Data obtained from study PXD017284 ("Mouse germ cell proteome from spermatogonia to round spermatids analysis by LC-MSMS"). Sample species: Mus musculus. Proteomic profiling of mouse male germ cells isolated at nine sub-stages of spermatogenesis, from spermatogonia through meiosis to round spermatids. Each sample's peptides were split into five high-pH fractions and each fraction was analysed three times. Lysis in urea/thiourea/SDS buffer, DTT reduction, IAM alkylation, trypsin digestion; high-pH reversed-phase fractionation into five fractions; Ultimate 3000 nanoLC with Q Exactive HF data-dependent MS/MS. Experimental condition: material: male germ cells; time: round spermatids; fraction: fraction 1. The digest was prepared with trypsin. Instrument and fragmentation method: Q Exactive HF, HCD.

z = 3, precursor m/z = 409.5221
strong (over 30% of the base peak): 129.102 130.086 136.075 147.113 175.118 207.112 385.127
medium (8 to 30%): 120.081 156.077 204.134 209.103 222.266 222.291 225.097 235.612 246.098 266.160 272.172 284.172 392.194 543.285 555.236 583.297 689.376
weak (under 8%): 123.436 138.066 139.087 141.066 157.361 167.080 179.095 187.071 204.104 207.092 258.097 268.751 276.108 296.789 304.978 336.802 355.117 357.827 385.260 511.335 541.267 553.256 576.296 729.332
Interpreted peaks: y1-H2O 129.102 | y1 147.113 | y1-NH3 130.086 | b3 385.127 | b5 555.236 | y2 284.172 | y5 543.285 | b2 225.097 | y2-H2O 266.160
Candidate peptides:
* HSC[+57.0215]LGEGTTHK - confident, 99%
PTMs: carbamidomethylation on C3 | Mass error: -5.3 ppm | Cleavages seen: 6 of 10 | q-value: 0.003 | Stretches of unproven order: H1-S2, L4-G5, G7-T9